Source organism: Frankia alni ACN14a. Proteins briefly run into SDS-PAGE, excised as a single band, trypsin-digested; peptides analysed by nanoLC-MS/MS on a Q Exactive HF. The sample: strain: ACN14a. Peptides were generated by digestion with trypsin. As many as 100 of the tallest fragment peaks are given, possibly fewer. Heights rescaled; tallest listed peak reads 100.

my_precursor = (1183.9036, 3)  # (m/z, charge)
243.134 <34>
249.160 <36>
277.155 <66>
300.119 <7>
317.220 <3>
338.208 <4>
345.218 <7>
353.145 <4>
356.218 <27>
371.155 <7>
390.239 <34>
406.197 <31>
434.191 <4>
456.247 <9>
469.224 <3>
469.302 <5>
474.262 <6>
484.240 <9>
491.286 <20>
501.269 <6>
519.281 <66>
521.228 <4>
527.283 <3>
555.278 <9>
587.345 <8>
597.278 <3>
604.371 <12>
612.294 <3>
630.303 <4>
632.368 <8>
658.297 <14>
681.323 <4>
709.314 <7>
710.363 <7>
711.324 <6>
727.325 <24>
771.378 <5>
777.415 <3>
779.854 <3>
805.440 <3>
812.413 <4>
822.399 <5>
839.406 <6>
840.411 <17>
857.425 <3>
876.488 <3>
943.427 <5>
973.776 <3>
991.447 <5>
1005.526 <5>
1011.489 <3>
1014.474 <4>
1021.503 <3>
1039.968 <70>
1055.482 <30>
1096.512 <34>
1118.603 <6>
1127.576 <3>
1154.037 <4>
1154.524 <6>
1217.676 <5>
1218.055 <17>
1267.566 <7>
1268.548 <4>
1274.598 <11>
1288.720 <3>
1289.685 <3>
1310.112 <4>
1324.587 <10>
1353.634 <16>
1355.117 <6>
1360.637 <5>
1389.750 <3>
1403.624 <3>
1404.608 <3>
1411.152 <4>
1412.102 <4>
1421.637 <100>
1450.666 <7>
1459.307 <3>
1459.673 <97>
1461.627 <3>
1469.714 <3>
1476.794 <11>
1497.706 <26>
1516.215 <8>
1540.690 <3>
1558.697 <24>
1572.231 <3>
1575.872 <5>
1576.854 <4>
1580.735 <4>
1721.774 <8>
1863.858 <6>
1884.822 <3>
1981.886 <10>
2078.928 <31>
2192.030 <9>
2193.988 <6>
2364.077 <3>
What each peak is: y12 1421.637; y26++ 1459.673; y17++ 1039.968; b4 519.281; b2 277.155; a2 249.160; b3 390.239; LE internal 243.134; y18++ 1096.512; y17 2078.928; YLE internal 406.197; y8 1055.482; LEI internal 356.218; y13 1558.697; a4 491.286; y21++ 1218.055; y24++ 1353.634; PPYYH internal 658.297; a5 604.371; y22++ 1274.598; y16 1981.886; y11 1324.587; PDSAL internal 484.240; y18 2192.030; PDSALA internal 555.278; y27++ 1516.215; y14 1721.774; b5 632.368; PDSA internal 371.155; y10 1267.566; y26-H2O++ 1450.666; y5 710.363; PDS internal 300.119; y6 839.406; y12++ 711.324; b4-H2O 501.269; y16++ 991.447; y19++ 1154.037; y23++ 1310.112; y28++ 1580.735; y25++ 1411.152; LEI-H2O internal 338.208; y4 597.278; y20 2364.077; y3 469.224; y12-NH3 1404.608; y28-NH3++ 1572.231; y12-H2O 1403.624; y13++ 779.854; y13-H2O 1540.690; y15 1884.822
Candidate peptides:
1. LYLEIPDSALAGDLPPYYHPGPDSEEIQYMR [near certain]
Mods: none
Monoisotopic mass: 3548.6810 Da
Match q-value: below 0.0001